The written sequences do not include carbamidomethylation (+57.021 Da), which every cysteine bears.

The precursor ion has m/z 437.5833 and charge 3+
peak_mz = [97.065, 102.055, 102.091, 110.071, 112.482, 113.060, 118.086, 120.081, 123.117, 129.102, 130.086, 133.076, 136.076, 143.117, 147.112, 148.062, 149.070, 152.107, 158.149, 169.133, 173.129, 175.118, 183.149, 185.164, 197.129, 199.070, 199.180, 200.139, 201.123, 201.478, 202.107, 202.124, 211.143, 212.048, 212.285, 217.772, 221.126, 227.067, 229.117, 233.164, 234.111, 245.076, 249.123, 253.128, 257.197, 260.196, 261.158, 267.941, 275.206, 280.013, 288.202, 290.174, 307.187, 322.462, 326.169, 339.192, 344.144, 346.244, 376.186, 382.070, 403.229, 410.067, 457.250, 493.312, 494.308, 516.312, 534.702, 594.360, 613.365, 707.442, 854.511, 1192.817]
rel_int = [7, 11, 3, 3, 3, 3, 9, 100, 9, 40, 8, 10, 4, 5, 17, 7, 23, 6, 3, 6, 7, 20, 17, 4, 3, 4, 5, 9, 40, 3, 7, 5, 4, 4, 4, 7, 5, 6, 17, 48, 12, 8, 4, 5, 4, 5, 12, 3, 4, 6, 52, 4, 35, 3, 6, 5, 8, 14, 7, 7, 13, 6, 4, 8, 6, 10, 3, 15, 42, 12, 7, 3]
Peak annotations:
- Imm-E, 102.055
- Imm-F, 120.081
- y1-H2O, 129.102
- y1-NH3, 130.086
- y1, 147.112
- a2, 201.123
- b2, 229.117
- y2-H2O, 257.197
- y2, 275.206
- b3, 344.144
- y3, 346.244
- internal-DLF, 376.186
- y4, 493.312
- y5, 594.360
- y6, 707.442
- y7, 854.511
What it could be: {"VEDLFLTFAKK": "99%"}
Mods: none | Elemental formula: C63H99N13O17 | Theoretical neutral mass: 1309.7282 Da | Intensity explained: 38% | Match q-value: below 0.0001 | Protein's organism: Danio rerio | Precursor neutral mass: 1309.728 Da

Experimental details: Sample: Danio rerio. Sample conditions: material: whole brain homogenate. The peptides come from proteins digested with trypsin. Measurements were performed with Q Exactive as the instrument.